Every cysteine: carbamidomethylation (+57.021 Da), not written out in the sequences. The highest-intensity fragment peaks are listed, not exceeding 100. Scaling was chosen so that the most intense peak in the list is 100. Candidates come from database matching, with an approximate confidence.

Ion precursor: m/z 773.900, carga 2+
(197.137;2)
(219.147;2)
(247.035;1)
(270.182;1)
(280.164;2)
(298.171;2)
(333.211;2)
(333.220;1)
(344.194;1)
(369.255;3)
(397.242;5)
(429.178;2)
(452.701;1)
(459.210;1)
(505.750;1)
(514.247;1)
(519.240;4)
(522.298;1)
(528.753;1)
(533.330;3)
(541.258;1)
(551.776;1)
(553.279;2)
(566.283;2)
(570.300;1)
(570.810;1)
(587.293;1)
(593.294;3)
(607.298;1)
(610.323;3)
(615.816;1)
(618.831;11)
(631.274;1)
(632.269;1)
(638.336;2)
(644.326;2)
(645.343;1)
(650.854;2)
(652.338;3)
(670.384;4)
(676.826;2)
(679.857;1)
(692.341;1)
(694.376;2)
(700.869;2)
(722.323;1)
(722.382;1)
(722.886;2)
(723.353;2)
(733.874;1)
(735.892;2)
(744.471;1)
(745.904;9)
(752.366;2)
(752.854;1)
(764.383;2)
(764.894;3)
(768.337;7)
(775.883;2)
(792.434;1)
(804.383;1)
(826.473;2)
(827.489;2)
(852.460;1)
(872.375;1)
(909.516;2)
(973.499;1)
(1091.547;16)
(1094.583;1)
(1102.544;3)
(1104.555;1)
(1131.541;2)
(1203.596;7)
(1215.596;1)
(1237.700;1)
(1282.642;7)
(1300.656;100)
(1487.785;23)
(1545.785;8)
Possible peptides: {"FVPTEM(ox)GVHTVSVK": "99%"}
Chemical formula: C69H111N17O21S | Calculated monoisotopic mass: 1545.7861 Da | Explained intensity: 45% | Bonds covered: 8 of 13 | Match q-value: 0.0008 | Precursor neutral mass: 1545.785 Da | Residues the ladder does not order: F1-V2, G7-V8, T10-V11, S12-K14
Peak annotations: 219.15 a2+; 333.21 y3+; 344.19 b3+; 533.33 y5+; 551.78 y10++; 593.29 y11-H2O++; 631.27 internal-PTEM(ox)GV; 670.38 y6+; 764.89 parent-H2O++; 826.47 y8+; 973.50 y9+; 1102.54 y10+; 1203.60 y11+; 1282.64 y12-H2O+; 1300.66 y12+

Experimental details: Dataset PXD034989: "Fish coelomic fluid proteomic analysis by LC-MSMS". Digestion was done with trypsin. The peptides were measured on timsTOF Pro.